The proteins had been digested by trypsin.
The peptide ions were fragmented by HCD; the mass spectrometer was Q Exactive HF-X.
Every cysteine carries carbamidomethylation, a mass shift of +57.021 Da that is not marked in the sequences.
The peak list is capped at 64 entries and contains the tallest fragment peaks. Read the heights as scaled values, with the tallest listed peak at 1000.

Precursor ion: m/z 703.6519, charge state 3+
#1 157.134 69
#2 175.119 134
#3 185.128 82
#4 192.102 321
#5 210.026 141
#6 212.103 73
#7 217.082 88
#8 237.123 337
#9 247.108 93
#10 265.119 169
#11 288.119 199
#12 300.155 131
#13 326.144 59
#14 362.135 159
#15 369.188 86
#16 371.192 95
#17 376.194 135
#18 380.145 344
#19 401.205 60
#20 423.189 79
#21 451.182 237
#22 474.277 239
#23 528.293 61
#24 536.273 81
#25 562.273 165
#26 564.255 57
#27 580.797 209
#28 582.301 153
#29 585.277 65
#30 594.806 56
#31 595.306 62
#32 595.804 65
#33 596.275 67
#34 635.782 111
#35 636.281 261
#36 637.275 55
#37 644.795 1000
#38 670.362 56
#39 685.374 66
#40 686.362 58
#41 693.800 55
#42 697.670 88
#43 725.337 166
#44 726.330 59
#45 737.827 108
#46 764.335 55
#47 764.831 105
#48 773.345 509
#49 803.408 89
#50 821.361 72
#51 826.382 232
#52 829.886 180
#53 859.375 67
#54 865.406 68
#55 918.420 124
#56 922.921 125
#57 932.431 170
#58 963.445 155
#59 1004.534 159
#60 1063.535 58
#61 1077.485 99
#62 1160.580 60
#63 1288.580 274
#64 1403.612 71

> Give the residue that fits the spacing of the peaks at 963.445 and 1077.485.
The gap equals 114.040 and corresponds to asparagine (N), which has a residue mass of 114.043.

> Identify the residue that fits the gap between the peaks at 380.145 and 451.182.
With a residue mass of 71.037, alanine (A) matches the gap of 71.037.

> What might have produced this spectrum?
YTDAIAADPNNHTYWSNR (very strong)

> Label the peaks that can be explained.
175.12: y1
376.19: y3
562.27: y4
725.34: y5
826.38: y6
963.45: y7
1077.49: y8
1288.58: y10
644.80: y10^2+
1403.61: y11
737.83: y12^2+
773.35: y13^2+
829.89: y14^2+
865.41: y15^2+
922.92: y16^2+
265.12: b2
380.15: b3
451.18: b4
821.36: b8
918.42: b9
636.28: y10-17^2+
693.80: y11-17^2+
764.34: y13-18^2+
764.83: y13-17^2+
247.11: b2-18
362.14: b3-18
237.12: a2
423.19: a4
157.13: AI-28 internal
185.13: AI internal
212.10: PN internal
217.08: TD internal
288.12: TDA internal
300.16: DAI internal
326.14: PNN internal
371.19: DAIA internal
401.21: TDAI internal
564.26: PNNHT internal

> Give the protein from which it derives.
Uncharacterized protein (Esi_0189_0025, D7FPF1), residues 29 to 46.

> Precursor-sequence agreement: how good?
Error in ppm: -0.4 (calculated m/z 703.6522).

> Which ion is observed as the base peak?
The m/z 644.795 peak is y10^2+, meaning the last 10 residues (PNNHTYWSNR), charge 2+.